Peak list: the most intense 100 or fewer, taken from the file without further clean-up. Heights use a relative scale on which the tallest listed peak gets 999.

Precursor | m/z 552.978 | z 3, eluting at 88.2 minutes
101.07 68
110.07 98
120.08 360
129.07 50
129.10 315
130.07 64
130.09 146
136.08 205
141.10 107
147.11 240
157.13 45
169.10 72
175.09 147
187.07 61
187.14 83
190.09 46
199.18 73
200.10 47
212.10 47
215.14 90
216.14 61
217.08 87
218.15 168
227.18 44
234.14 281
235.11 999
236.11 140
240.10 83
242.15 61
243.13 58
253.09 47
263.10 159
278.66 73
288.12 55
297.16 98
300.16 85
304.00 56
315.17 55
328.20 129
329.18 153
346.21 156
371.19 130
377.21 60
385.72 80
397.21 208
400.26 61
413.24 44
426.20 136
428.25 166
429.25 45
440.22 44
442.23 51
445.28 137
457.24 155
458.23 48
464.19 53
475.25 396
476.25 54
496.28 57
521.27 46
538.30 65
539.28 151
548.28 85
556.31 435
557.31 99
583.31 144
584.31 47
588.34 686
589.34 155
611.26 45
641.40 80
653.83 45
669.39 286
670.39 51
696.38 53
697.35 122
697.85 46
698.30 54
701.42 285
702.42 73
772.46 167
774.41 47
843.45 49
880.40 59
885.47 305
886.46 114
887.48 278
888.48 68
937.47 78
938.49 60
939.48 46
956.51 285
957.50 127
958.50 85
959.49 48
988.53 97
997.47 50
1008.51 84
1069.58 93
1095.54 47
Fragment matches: 588.34 is y5; 556.31 is b5; 475.25 is y4; 129.10 is y1-18; 885.47 is b8; 669.39 is b6; 701.42 is y6; 956.51 is b9; 887.48 is y8; 147.11 is y1; 218.15 is y2; 772.46 is y7; 428.25 is b4; 346.21 is y3; 589.34 is y5 M+1; 457.24 is y4-18; 329.18 is y3-17; 539.28 is b5-17; 130.09 is y1-17; 371.19 is int(EIQ); 328.20 is y3-18; 886.46 is b8 M+1; 557.31 is b5 M+1; 297.16 is b3-18; 988.53 is y9; 1069.58 is b10; 215.14 is int(IT); 300.16 is int(GEI); 187.14 is int(IT-28); 385.72 is b7^2+; 702.42 is y6 M+1; 199.18 is int(LL-28); 278.66 is b5^2+; 169.10 is b2-17; 888.48 is y8 M+1; 101.07 is imm Q; 538.30 is b5-18; 187.07 is int(GE); 242.15 is int(IQ); 400.26 is a4; 377.21 is b7-17^2+; 938.49 is b9-18; 243.13 is int(EI); 315.17 is b3; 288.12 is int(TDA); 476.25 is y4 M+1; 442.23 is int(LEQA); 670.39 is b6 M+1; 200.10 is int(QA); 939.48 is b9-18 M+1; 429.25 is b4 M+1; 413.24 is int(DALL); 227.18 is int(LL)
Candidate sequences:
1) KGEIQITDALLEQAK (0.99)
Calculated mass: 1655.9094 Da
Matched intensity: 59%
Bond coverage: 12 of 14
Precursor neutral mass: 1655.912 Da
Stretches of unproven order: K1-E3
Probably co-isolated: DFSPNHDFISVYSK [z=3] - 234.14 is y2; 263.10 is b2; 397.21 is y3; 496.28 is y4; 583.31 is y5; 958.50 is y8

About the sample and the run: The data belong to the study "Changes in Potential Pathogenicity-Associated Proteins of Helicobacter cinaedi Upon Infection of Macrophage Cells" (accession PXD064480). Species: Helicobacter cinaedi CCUG 18818 = ATCC BAA-847. Sample conditions: strain: ATCC BAA-847. Peptides were generated by digestion with trypsin. For these measurements the instrument was Q Exactive HF.